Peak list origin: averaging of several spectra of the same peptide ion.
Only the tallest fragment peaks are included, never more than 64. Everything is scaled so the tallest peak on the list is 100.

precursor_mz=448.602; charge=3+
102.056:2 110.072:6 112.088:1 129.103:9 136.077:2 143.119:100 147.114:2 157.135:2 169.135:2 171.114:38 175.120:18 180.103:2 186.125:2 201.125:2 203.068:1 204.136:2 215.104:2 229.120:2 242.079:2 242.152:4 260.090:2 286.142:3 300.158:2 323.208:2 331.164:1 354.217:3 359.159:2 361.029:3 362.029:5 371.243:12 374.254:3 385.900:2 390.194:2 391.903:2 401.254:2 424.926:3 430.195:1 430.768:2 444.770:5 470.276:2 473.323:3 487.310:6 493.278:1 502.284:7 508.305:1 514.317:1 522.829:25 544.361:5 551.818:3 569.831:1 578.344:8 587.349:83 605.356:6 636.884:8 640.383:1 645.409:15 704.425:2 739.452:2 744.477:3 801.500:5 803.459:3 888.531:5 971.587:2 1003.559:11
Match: AVEAIRVPHPVR
Probability correct: 99%
Modified residues: none
Chemical formula: C60H102N20O15
Protein's organism: Escherichia coli
Assigned peaks:
- 102.06: imm E
- 110.07: imm H
- 112.09: imm R-NH3
- 143.12: a2
- 171.11: b2
- 175.12: y1
- 186.13: y3^2+
- 201.13: int VE-CO
- 229.12: int VE
- 300.16: b3
- 354.22: y3-NH3
- 371.24: y3
- 391.90: y10^3+
- 424.93: y11^3+
- 430.77: y7^2+
- 470.28: int EAIR
- 487.31: y8^2+
- 508.31: y4
- 514.32: y9-NH3^2+
- 522.83: y9^2+
- 578.34: y10-H2O^2+
- 587.35: y10^2+
- 605.36: y5
- 636.88: y11^2+
- 640.38: b6
- 704.43: y6
- 739.45: b7

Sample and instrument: Derived from Escherichia coli. Peptide fragmentation: HCD.